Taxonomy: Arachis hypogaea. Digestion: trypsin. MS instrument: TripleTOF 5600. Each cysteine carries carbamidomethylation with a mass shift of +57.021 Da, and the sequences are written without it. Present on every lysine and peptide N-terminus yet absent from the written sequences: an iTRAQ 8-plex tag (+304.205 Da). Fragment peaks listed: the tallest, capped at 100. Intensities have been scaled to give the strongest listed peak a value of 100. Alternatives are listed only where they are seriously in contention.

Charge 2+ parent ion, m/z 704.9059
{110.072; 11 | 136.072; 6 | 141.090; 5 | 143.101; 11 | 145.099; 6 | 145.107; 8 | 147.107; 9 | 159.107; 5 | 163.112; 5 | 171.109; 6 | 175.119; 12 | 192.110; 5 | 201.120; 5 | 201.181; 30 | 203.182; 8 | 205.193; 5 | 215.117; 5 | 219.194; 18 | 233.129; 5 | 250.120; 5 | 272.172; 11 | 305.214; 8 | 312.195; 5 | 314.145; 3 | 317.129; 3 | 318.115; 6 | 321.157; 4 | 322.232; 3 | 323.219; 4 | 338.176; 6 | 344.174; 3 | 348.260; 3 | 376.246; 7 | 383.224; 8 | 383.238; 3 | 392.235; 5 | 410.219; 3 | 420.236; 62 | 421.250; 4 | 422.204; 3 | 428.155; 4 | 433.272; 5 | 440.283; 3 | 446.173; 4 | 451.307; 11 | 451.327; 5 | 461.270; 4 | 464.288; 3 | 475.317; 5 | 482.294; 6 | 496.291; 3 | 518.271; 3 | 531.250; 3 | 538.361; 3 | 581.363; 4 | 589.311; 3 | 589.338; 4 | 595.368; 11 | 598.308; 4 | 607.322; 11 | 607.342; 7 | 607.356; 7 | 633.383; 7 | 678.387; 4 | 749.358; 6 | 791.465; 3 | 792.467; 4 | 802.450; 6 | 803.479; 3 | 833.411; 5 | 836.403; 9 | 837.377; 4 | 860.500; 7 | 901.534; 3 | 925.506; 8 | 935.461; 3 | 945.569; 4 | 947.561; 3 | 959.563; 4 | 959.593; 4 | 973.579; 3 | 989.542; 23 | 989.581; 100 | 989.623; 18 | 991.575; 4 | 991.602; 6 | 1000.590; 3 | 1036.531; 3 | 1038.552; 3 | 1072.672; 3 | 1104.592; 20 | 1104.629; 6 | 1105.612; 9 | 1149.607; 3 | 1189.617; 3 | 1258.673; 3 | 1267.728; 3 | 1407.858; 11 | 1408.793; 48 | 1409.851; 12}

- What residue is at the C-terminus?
  Arginine, symbol R.

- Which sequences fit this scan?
  DPTLAVVAYR
Confidence: secure, 99%

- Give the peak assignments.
  - 175.12: y1+
- 321.16: y2-NH3+
- 338.18: y2+
- 383.22: internal PTLA
- 392.24: a1+
- 420.24: b1+
- 482.29: internal PTLAV
- 581.36: internal PTLAVV
- 607.36: y5+
- 678.39: y6+
- 791.47: y7+
- 802.45: b5+
- 901.53: b6+
- 989.58: y9+
- 1000.59: b7+
- 1408.79: parent+

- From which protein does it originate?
  Clathrin heavy chain (Ahy_A07g031850, A0A445C5B9), residues 927 to 936 (not unique: other genes encoding it, 4).

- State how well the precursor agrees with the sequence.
  Theoretical m/z 704.9087; mass error -4.0 ppm.

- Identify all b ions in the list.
  b1, b5, b6 and b7.

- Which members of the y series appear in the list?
  y1, y2, y5, y6, y7 and y9.